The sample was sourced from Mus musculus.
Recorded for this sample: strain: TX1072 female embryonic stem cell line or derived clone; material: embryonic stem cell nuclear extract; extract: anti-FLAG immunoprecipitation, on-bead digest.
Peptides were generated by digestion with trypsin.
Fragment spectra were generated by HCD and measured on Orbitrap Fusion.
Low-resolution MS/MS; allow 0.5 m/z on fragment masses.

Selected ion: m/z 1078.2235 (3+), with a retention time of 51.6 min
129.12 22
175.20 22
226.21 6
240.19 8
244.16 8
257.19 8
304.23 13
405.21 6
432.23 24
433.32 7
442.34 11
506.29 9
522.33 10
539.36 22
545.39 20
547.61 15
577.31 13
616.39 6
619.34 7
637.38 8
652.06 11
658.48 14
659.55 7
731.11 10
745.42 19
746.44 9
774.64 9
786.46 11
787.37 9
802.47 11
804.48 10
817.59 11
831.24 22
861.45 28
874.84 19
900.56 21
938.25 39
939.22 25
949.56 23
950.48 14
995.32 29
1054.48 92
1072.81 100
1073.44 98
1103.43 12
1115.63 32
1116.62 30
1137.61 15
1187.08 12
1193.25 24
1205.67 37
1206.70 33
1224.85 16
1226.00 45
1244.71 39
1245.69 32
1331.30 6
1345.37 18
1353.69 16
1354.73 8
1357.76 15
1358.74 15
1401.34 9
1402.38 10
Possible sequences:
1. TRLASSEGFQKPSASLSQLESQNQLLQER (almost certain)
PTMs: none
Theoretical neutral mass: 3231.6484 Da
Bond coverage: 23 of 28
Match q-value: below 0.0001
Peak labels:
129.12 22 n/a
175.20 22 y1
226.21 6 n/a
240.19 8 b2-H2O
244.16 8 n/a
257.19 8 n/a
304.23 13 y2
405.21 6 n/a
432.23 24 y3
433.32 7 y3 iso1
442.34 11 b4
506.29 9 n/a
522.33 10 n/a
539.36 22 b10(2+)
545.39 20 y4
547.61 15 n/a
577.31 13 n/a
616.39 6 b6
619.34 7 n/a
637.38 8 n/a
652.06 11 b12(2+)
658.48 14 y5
659.55 7 y5 iso1
731.11 10 b14(2+)
745.42 19 b7
746.44 9 b7 iso1
774.64 9 b15(2+)
786.46 11 y6
787.37 9 n/a
802.47 11 b8
804.48 10 n/a
817.59 11 n/a
831.24 22 b16(2+)
861.45 28 n/a
874.84 19 b17(2+)
900.56 21 y7
938.25 39 b18(2+)
939.22 25 n/a
949.56 23 b9
950.48 14 b9 iso1
995.32 29 b19(2+)
1054.48 92 n/a
1072.81 100 n/a
1073.44 98 n/a
1103.43 12 b21(2+)
1115.63 32 y9
1116.62 30 n/a
1137.61 15 n/a
1187.08 12 n/a
1193.25 24 n/a
1205.67 37 b11
1206.70 33 b11 iso1
1224.85 16 n/a
1226.00 45 n/a
1244.71 39 y10
1245.69 32 y10 iso1
1331.30 6 n/a
1345.37 18 n/a
1353.69 16 n/a
1354.73 8 n/a
1357.76 15 y11
1358.74 15 y11 iso1
1401.34 9 b26(2+)
1402.38 10 n/a